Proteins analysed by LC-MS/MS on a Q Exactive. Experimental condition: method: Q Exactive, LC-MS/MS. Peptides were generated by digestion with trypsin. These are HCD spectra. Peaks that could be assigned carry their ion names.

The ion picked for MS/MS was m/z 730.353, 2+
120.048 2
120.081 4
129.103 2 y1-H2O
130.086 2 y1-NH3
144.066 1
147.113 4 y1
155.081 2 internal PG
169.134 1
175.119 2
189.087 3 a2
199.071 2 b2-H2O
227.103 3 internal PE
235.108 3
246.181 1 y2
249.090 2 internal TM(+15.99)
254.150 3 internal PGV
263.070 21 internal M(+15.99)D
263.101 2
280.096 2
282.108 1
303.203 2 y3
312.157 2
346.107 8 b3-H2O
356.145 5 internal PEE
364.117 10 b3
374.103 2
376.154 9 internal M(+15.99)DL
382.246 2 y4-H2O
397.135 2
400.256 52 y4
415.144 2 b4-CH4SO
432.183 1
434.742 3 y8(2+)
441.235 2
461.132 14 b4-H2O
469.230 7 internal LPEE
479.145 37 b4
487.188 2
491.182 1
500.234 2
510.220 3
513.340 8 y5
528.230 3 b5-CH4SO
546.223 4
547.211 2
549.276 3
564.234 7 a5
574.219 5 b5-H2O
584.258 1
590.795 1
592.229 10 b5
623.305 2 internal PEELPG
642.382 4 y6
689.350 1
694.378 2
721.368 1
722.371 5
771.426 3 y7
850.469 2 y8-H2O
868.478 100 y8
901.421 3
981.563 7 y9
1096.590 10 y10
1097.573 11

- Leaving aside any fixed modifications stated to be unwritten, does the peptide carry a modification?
  Yes, it bears oxidation on M3.

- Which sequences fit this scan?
  #1 DTM(+15.99)DLPEELPGVK (0.99)